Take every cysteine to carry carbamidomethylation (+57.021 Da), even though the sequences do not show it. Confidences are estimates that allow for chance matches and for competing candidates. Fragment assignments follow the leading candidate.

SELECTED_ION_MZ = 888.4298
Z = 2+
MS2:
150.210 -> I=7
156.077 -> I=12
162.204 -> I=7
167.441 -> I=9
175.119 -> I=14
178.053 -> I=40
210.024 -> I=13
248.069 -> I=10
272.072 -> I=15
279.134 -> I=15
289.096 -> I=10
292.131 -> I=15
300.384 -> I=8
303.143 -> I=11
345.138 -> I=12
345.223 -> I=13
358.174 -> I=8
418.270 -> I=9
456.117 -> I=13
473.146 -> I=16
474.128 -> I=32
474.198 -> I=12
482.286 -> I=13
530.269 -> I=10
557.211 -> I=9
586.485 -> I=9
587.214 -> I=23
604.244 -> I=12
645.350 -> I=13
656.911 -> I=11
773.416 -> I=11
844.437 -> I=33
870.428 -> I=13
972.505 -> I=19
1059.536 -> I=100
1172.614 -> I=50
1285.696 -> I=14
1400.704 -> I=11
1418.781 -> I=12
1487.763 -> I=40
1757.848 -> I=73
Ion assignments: {"175.119": "y1", "248.069": "internal-CS", "272.072": "b2-NH3", "289.096": "b2", "292.131": "internal-QY", "345.223": "y3", "473.146": "b4-H2O", "474.128": "b4-NH3", "482.286": "y4", "530.269": "y9²⁺", "587.214": "b5-NH3", "604.244": "b5", "645.350": "y5", "773.416": "y6", "844.437": "y7", "972.505": "y8", "1059.536": "y9", "1172.614": "y10", "1285.696": "y11", "1400.704": "y12", "1487.763": "y13"}
Matches:
1. QCSDLLSQAQYHVAR, 0.99
Mods: only the fixed ones
Formula: C74H118N24O25S
Calculated monoisotopic mass: 1774.8421 Da
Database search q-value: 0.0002
Source protein: RNA polymerase-associated protein CTR9 homolog (Ctr9, Q62018)
Species: Mus musculus
Residues the ladder does not order: Q1-C2, V13-A14

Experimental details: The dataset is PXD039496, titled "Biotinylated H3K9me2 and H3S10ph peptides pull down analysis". Derived from Mus musculus. Recorded for this sample: strain: EGFP-SSC cell line; material: spermatogonial stem cell lysate; treatment: H3K9me2 peptide bait; time: 48 h differentiation co-culture; extract: biotin-streptavidin peptide pull-down, on-bead digest. Proteolysis was carried out with trypsin. The instrument was Orbitrap Fusion Lumos. Where isotope peaks gave a fragment's charge, it was converted to its singly charged m/z.